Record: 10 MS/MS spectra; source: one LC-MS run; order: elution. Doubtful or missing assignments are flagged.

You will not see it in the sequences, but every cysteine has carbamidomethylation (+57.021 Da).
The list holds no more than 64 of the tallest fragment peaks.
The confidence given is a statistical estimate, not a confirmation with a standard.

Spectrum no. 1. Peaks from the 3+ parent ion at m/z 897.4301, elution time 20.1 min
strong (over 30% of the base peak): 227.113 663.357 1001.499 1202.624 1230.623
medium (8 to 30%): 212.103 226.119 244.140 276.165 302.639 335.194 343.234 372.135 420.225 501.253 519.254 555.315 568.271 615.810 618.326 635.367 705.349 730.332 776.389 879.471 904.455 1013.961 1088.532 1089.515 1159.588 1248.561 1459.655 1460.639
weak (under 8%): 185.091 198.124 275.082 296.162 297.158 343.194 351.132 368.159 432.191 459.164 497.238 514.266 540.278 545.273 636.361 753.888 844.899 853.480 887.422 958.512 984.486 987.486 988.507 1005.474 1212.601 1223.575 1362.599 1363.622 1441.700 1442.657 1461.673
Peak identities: 276.165 is y2 | 519.254 is y4 | 618.326 is y5 | 705.349 is y6 | 776.389 is y7 | 904.455 is y8 | 1001.499 is y9 | 501.253 is y9²⁺ | 1088.532 is y10 | 1248.561 is y11 | 1362.599 is y12 | 1459.655 is y13 | 730.332 is y13²⁺ | 1013.961 is y19²⁺ | 1223.575 is y23²⁺ | 244.140 is b2 | 663.357 is b6 | 958.512 is b9 | 1159.588 is b11 | 1230.623 is b12 | 615.810 is b12²⁺ | 1441.700 is b14 | 844.899 is b16²⁺ | 887.422 is y8-NH3 | 984.486 is y9-NH3 | 227.113 is b2-NH3 | 420.225 is b8-H2O²⁺ | 514.266 is b10-H2O²⁺ | 1212.601 is b12-H2O | 635.367 is a6 | 1202.624 is a12 | 185.091 is internal SP | 198.124 is internal PQ-CO | 212.103 is internal PN | 226.119 is internal PQ | 275.082 is internal NC | 296.162 is internal PPT | 297.158 is internal PQA | 372.135 is internal PNC | 459.164 is internal PNCS | 497.238 is internal PPTSN | 568.271 is internal PPTSNA
Peptide: SRPPPQPPTSNAPNCSPQASVNETR selected as M+1
Chance of being right: 99%
PTMs: only the fixed ones
Molecular formula: C110H177N37O40S
Calculated mass: 2688.2674 Da

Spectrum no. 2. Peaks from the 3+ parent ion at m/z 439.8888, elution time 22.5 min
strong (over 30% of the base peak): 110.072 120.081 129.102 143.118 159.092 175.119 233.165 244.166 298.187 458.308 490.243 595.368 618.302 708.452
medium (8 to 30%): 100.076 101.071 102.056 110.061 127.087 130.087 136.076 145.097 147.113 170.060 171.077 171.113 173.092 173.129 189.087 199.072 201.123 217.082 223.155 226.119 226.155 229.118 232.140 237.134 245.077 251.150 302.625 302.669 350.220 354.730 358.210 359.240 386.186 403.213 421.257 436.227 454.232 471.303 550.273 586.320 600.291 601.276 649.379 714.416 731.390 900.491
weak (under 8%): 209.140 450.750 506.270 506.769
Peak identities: 147.113 is y1 | 244.166 is y2 | 358.210 is y3 | 586.320 is y5 | 714.416 is y6 | 900.491 is y7 | 450.750 is y7²⁺ | 173.092 is b2 | 129.102 is y1-H2O | 130.087 is y1-NH3 | 226.155 is y2-H2O | 506.270 is y8-H2O²⁺ | 145.097 is a2 | 102.056 is Imm-E | 159.092 is Imm-W | 506.769 is y8-H2O²⁺ iso1
Peptide: ATDEWKDLNPK selected as M+1
Chance of being right: 99%
PTMs: none
Molecular formula: C58H89N15O20
Calculated mass: 1315.6408 Da
Protein: Non lysosomal glucosylceramidase (EmuJ_000876700, A0A068YFZ6)

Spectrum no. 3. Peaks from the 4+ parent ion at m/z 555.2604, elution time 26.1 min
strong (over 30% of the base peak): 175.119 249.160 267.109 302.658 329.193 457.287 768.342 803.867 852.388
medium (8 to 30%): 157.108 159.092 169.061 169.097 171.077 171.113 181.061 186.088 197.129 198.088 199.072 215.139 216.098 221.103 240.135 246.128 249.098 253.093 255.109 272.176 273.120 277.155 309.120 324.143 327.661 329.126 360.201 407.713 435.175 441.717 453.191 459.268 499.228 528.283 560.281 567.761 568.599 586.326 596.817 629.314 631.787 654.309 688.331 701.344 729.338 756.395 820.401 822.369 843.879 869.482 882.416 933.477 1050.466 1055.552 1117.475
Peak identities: 175.119 is y1 | 654.309 is y4 | 327.661 is y4²⁺ | 882.416 is y6 | 441.717 is y6²⁺ | 499.228 is y7²⁺ | 567.761 is y8²⁺ | 631.787 is y9²⁺ | 688.331 is y10²⁺ | 768.342 is y11²⁺ | 803.867 is y12²⁺ | 852.388 is y13²⁺ | 568.599 is y13³⁺ | 171.113 is b2 | 157.108 is y1-H2O | 1117.475 is y8-NH3 | 843.879 is y13-NH3²⁺ | 255.109 is internal GQS-H2O | 273.120 is internal GQS | 329.126 is internal PAC
Peptide: LGQSQPACLQHDLDCYRR selected as M+1
Chance of being right: 45%
Next best: LGQ[Deamidated]SQPACLQHDLDCYRR [25%]; LGQSQ[Deamidated]PACLQHDLDCYRR [20%]
Either deamidation, or the instrument picked a heavier isotope.

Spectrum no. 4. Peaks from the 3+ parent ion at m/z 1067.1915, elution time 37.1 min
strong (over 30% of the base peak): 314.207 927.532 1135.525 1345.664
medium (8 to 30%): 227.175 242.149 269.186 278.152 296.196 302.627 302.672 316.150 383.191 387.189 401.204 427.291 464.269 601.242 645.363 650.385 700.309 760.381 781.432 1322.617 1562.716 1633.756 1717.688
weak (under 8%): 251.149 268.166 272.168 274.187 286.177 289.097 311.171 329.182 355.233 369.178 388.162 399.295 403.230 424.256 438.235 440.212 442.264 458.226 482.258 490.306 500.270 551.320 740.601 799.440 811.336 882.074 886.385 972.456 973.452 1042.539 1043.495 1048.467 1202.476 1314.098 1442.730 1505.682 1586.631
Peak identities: 278.152 is y2 | 490.306 is y4 | 927.532 is y8 | 464.269 is y8²⁺ | 1442.730 is y14 | 1322.617 is y25²⁺ | 314.207 is b3 | 427.291 is b4 | 1314.098 is y25-NH3²⁺ | 296.196 is b3-H2O | 399.295 is a4 | 355.233 is internal ILQ | 388.162 is internal CQV | 438.235 is internal DPPK | 551.320 is internal PPKDL | 601.242 is internal PGASCQ | 650.385 is internal PPKDLV
Peptide: SLILQPGASCQVWNSDSGAANDPPKDLVMK selected as M+1
Chance of being right: 60%

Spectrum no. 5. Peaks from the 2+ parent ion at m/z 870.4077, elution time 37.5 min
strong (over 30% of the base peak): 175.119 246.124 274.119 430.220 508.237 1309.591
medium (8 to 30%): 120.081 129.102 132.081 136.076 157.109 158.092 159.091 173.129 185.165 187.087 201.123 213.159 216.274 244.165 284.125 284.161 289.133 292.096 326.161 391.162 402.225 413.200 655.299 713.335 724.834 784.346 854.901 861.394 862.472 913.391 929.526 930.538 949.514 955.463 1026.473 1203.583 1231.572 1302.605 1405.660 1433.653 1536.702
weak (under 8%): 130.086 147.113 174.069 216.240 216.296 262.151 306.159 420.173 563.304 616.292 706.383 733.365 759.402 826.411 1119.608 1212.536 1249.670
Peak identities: 175.119 is y1 | 306.159 is y2 | 508.237 is y4 | 784.346 is y6 | 913.391 is y7 | 1026.473 is y8 | 1212.536 is y10 | 1309.591 is y11 | 655.299 is y11²⁺ | 274.119 is b2 | 430.220 is b3 | 713.335 is b6 | 955.463 is b8 | 1231.572 is b10 | 616.292 is b10²⁺ | 1302.605 is b11 | 1433.653 is b12 | 157.109 is y1-H2O | 158.092 is y1-NH3 | 289.133 is y2-NH3 | 420.173 is y3-NH3 | 724.834 is y12-NH3²⁺ | 246.124 is a2 | 402.225 is a3 | 1203.583 is a10 | 1405.660 is a12 | 861.394 is precursor-NH3²⁺ | 284.125 is internal PGE | 120.081 is Imm-F | 159.091 is Imm-W
Peptide: SWRPGELEFEAMMR selected as M+1
Chance of being right: 99%
PTMs: none
Molecular formula: C76H115N21O22S2
Calculated mass: 1737.7967 Da
Protein: Nervous system adducin (EmuJ_000240700, A0A087W1R4)

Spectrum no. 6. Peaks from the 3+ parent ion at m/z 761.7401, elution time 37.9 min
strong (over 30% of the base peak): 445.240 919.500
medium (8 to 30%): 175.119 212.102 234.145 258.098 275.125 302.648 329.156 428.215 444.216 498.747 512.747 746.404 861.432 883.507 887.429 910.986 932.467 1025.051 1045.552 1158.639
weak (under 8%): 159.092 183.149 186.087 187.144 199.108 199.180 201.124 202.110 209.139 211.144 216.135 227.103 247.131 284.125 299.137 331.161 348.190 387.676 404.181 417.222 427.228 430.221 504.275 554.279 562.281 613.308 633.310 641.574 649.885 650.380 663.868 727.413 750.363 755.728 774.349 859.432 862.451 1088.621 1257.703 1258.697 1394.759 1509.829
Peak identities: 175.119 is y1 | 504.275 is y4 | 746.404 is y6 | 861.432 is y7 | 932.467 is y8 | 1045.552 is y9 | 1158.639 is y10 | 1257.703 is y11 | 1394.759 is y12 | 275.125 is b2 | 774.349 is b6 | 387.676 is b6²⁺ | 887.429 is b7 | 444.216 is b7²⁺ | 512.747 is b8²⁺ | 562.281 is b9²⁺ | 404.181 is b3-H2O | 247.131 is a2 | 859.432 is a7 | 1258.697 is y11 iso1
Peptide: HHFTHNIHVLLADLETIDR selected as M+2
Chance of being right: 90%
PTMs: none
Molecular formula: C102H157N31O29
Calculated mass: 2280.1763 Da
Protein: Thyroid hormone receptor interactor 10 (EmuJ_000125900, A0A087VYS2)

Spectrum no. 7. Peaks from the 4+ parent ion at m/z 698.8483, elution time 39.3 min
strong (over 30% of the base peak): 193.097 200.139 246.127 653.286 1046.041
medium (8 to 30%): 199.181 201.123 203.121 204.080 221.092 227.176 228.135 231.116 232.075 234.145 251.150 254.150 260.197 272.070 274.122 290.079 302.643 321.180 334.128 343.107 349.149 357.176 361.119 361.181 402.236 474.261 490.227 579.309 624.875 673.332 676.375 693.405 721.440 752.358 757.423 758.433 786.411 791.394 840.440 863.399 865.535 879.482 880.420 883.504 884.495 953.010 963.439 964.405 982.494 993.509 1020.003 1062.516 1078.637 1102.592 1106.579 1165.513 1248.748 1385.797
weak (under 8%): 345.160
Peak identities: 234.145 is y2 | 402.236 is y4 | 865.535 is y8 | 1078.637 is y10 | 1248.748 is y12 | 624.875 is y12²⁺ | 1385.797 is y13 | 693.405 is y13²⁺ | 879.482 is y16²⁺ | 953.010 is y17²⁺ | 1046.041 is y19²⁺ | 1102.592 is y20²⁺ | 228.135 is b2 | 357.176 is b3 | 200.139 is a2 | 343.107 is internal ECA-H2O | 345.160 is internal CAI | 361.119 is internal ECA
Peptide: NIECAIGEFGWEHGLNVPRPLPASK selected as M+1
Chance of being right: 85%
PTMs: only the fixed ones
Molecular formula: C125H191N35O36S
Calculated mass: 2790.3912 Da
Protein: glutamate synthase (NADH) (A0A068Y3C2)

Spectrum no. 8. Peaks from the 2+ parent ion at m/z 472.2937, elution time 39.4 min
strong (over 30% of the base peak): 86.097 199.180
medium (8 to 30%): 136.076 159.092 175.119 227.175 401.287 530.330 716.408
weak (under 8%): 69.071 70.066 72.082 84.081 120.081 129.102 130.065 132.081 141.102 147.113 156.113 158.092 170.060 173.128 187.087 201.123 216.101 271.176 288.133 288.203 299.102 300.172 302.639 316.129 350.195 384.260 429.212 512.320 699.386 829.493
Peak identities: 175.119 is y1 | 288.203 is y2 | 401.287 is y3 | 530.330 is y4 | 716.408 is y5 | 829.493 is y6 | 227.175 is b2 | 158.092 is y1-NH3 | 271.176 is y2-NH3 | 384.260 is y3-NH3 | 512.320 is y4-H2O | 699.386 is y5-NH3 | 350.195 is y5-NH3²⁺ | 199.180 is a2 | 288.133 is internal WE-CO | 300.172 is internal LW | 316.129 is internal WE | 429.212 is internal LWE | 86.097 is Imm-L/I | 159.092 is Imm-W
Peptide: ILWEILR selected as M+1
Chance of being right: 99%
PTMs: none
Molecular formula: C46H75N11O10
Calculated mass: 941.5698 Da
Protein: Calpain A (EmuJ_000911200, A0A068Y9K5)

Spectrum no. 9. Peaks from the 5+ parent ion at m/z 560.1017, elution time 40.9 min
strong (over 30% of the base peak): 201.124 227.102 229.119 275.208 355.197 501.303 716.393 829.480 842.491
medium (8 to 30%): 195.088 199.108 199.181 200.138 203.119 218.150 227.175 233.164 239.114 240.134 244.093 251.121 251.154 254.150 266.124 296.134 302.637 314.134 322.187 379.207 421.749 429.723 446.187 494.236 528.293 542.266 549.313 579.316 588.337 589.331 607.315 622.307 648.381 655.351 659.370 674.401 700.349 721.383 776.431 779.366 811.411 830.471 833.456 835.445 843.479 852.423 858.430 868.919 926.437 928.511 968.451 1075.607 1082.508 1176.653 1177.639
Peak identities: 275.208 is y2 | 501.303 is y4 | 251.154 is y4²⁺ | 588.337 is y5 | 659.370 is y6 | 716.393 is y7 | 829.480 is y8 | 1075.607 is y10 | 1176.653 is y11 | 528.293 is y15³⁺ | 229.119 is b2 | 607.315 is b6 | 835.445 is b8 | 201.124 is a2 | 266.124 is internal GAH | 296.134 is internal GHT | 314.134 is internal SPE | 322.187 is internal AHI | 355.197 is internal PEK | 379.207 is internal LGAH
Peptide: IDLGAHIDGFSSVIGHTFVIGASPEKK selected as M+1
Chance of being right: 90%
PTMs: none
Molecular formula: C127H199N33O38
Calculated mass: 2794.4654 Da
Protein: Proliferation associated protein 2G4 (EmuJ_000781200, A0A068YAE1)

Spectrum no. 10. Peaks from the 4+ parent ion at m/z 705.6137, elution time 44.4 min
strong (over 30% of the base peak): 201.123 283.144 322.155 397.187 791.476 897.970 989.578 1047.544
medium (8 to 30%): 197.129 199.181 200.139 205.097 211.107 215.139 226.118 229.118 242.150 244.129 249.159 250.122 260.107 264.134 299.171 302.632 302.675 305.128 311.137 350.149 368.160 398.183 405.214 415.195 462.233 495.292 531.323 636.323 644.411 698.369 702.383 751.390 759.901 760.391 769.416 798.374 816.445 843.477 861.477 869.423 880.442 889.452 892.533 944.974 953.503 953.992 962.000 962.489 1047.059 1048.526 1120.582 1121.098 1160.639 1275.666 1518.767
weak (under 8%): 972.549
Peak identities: 531.323 is y4 | 644.411 is y5 | 791.476 is y6 | 892.533 is y7 | 989.578 is y8 | 495.292 is y8²⁺ | 1160.639 is y10 | 1275.666 is y11 | 702.383 is y12²⁺ | 1518.767 is y13 | 759.901 is y13²⁺ | 816.445 is y14²⁺ | 897.970 is y15²⁺ | 962.000 is y16²⁺ | 1047.059 is y18²⁺ | 698.369 is y18³⁺ | 1120.582 is y19²⁺ | 229.118 is b2 | 415.195 is b3 | 244.129 is y2-H2O | 972.549 is y8-NH3 | 751.390 is y13-NH3²⁺ | 889.452 is y15-NH3²⁺ | 953.503 is y16-NH3²⁺ | 211.107 is b2-H2O | 397.187 is b3-H2O | 201.123 is a2 | 205.097 is internal FG | 242.150 is internal IQ | 283.144 is internal YF-CO | 299.171 is internal GIQ | 311.137 is internal YF | 322.155 is internal WY-CO | 350.149 is internal WY | 368.160 is internal YFG | 405.214 is internal IQY | 462.233 is internal GIQY
Peptide: EVWYFGIQYIDKDGNPTFLRLDK selected as M+2
Chance of being right: 99%
PTMs: none
Molecular formula: C133H193N31O37
Calculated mass: 2816.4174 Da
Protein: Antigen II/3 (elp, Q05768)

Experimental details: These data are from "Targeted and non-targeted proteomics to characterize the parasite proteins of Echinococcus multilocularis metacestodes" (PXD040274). Species: Echinococcus multilocularis. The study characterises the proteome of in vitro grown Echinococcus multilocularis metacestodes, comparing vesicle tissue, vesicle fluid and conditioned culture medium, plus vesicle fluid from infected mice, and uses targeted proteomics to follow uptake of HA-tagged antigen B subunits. Sample conditions: material: metacestode vesicle tissue; method: nanoLC C18, Q Exactive, data-dependent label-free. Enzymatic digestion was performed using trypsin. Fragmentation | HCD.